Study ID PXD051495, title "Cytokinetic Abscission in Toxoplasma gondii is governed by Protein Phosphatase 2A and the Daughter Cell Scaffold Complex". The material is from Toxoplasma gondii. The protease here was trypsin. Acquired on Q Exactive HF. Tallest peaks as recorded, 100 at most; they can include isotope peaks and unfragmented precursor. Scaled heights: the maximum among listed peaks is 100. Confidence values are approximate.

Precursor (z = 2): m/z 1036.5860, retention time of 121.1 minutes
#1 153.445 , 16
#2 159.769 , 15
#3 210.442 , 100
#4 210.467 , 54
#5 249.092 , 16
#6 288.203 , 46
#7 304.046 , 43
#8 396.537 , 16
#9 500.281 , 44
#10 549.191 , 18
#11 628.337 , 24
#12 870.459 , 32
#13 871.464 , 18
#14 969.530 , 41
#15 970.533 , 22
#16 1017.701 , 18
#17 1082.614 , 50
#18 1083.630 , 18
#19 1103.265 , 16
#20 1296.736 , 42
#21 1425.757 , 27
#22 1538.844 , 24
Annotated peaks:
  1082.614 y(9)
  288.203 y(2)
  500.281 y(4)
  1296.736 y(11)
  969.530 y(8)
  870.459 y(7)
  628.337 y(5)
  1538.844 y(13)
  970.533 y(8) M+1
  871.464 y(7) M+1
Matches:
1. VVTSFLETLLVELQPDLR | 0.90
Intensity explained: 49% | Bond coverage: 8 of 17 | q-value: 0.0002